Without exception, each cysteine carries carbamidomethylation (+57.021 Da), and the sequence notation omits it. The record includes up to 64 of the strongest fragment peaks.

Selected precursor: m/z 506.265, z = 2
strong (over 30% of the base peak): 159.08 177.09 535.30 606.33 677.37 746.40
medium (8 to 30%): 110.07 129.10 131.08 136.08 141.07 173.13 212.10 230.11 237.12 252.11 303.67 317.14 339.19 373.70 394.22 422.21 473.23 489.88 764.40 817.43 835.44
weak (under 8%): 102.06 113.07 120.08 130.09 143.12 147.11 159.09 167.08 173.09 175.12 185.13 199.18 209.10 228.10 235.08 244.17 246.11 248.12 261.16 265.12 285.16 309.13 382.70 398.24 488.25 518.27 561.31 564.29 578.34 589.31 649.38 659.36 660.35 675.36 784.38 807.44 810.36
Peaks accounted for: y2 +SA (177.09) | y3 +A (248.12) | b2 +HN (252.11) | b3 +G (309.13) | b4 +L (422.21) | b5 +L (535.30) | b6 +A (606.33) | b6++ (303.67) | b7 +A (677.37) | b7++ (339.19) | b8 +S (764.40) | b8++ (382.70) | b9 +A (835.44) | y2-H2O (159.08) | y3-H2O (230.11) | y4-H2O (317.14) | b2-NH3 (235.08) | b5-NH3 (518.27) | b6-NH3 (589.31) | b7-H2O (659.36) | b7-NH3 (660.35) | b8-H2O (746.40) | b8-H2O++ (373.70) | b9-H2O (817.43) | a4 (394.22) | a6 (578.34) | a7 (649.38) | a9 (807.44) | int LA (185.13) | int SAS-H2O (228.10) | int SAS (246.11) | int NGL (285.16) | int NGLL (398.24) | imm. H (110.07)
Potential peptides:
- HNGLLAASASA, 99%
Modified residues: none
Molecular formula: C42H70N14O15
Theoretical neutral mass: 1010.5145 Da
Bond coverage: 8 of 10
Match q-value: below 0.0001
Observed mass: 1010.515 Da
Residues whose order the peaks leave open: H1-N2, S10-A11

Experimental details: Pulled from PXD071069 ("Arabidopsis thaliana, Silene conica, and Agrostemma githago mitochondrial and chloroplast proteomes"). Conditions of this sample: organism: Arabidopsis thaliana; strain: Col-0; material: purified chloroplasts from rosette leaves; time: about 9 weeks after sowing; medium: potting mix, short day (10 h light); extract: PreOmics iST lysis, S-trap tryptic digest. enzyme=trypsin. For these measurements the instrument was Q Exactive HF and fragmentation was done by HCD.